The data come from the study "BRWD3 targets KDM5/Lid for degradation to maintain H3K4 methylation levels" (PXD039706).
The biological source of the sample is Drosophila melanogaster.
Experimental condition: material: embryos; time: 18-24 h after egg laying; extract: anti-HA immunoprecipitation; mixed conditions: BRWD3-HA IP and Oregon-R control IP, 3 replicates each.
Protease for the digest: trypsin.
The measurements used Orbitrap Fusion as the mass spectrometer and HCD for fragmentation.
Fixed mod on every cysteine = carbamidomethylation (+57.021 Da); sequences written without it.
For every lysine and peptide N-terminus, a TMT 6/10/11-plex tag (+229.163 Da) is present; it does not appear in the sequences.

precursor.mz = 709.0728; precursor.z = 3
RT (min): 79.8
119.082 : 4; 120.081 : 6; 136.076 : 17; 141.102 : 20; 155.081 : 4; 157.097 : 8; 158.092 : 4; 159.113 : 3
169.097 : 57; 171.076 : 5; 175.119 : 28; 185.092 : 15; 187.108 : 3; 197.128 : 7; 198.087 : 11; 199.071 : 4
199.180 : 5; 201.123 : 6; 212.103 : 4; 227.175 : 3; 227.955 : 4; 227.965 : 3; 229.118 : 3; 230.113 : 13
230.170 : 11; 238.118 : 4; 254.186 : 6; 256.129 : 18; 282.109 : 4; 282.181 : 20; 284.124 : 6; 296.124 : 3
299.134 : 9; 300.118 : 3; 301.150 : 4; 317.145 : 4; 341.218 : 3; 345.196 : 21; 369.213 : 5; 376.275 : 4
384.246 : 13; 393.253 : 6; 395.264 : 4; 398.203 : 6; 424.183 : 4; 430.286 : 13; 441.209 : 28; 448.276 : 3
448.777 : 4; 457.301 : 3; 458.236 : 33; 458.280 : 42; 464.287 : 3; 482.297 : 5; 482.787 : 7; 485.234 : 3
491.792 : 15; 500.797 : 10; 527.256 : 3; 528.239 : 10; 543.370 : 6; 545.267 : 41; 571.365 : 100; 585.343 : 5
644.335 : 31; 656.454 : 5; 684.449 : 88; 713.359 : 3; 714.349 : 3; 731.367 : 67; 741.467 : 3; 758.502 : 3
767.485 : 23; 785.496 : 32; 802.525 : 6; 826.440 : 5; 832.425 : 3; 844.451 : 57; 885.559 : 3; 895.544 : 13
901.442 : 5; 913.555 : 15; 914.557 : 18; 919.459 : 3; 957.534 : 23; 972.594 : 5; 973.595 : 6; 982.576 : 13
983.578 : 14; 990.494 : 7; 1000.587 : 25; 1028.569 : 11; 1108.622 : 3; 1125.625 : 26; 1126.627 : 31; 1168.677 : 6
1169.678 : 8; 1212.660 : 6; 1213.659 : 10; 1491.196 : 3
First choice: DILLTQSPAILSVSPGER
Chance of being right: 99%
Other contenders: -
PTMs: only the fixed ones
Elemental formula: C91[13C]4H162N23[15N]O30
Theoretical neutral mass: 2124.1993 Da
Mass error: -1.3 ppm
Matched intensity: 83%
Bonds covered: 15 of 17
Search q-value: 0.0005
Neutral mass: 2124.197 Da
Specificity: one end was not made by the enzyme
Residues the ladder does not order: P15-E17
Peaks accounted for: y1+ 175.119 | y4+ 458.236 | y5+ 545.267 | y6+ 644.335 | y7+ 731.367 | y8+ 844.451 | y9+ 957.534 | y10+ 1028.569 | y11+ 1125.625 | y12+ 1212.660 | b1+ 345.196 | b2+ 458.280 | b3+ 571.365 | b4+ 684.449 | b5+ 785.496 | b6+ 913.555 | b7+ 1000.587 | b9+ 1168.677 | y1-NH3+ 158.092 | y4-NH3+ 441.209 | y5-H2O+ 527.256 | y5-NH3+ 528.239 | y7-H2O+ 713.359 | y8-H2O+ 826.440 | b5-H2O+ 767.485 | b6-H2O+ 895.544 | b7-H2O+ 982.576 | a2+ 430.286 | a3+ 543.370 | a4+ 656.454 | a6+ 885.559 | a7+ 972.594 | internal PA-CO 141.102 | internal PG 155.081 | internal SP-CO 157.097 | internal SV-CO 159.113 | internal PA 169.097 | internal SP 185.092 | internal SV 187.108 | internal IL-CO 199.180 | internal LS 201.123 | internal TQ-H2O 212.103 | internal IL 227.175 | internal TQ 230.113 | internal SPA-H2O 238.118 | internal SPA 256.129 | internal PAI 282.181 | internal PGE 284.124 | internal TQS-H2O 299.134 | internal TQS 317.145 | internal SPAI 369.213 | internal PAIL 395.264 | internal PAILS 482.297 | whole tag 230.170 | b6+ isotope 914.557 | a7+ isotope 973.595 | b7-H2O+ isotope 983.578 | y11+ isotope 1126.627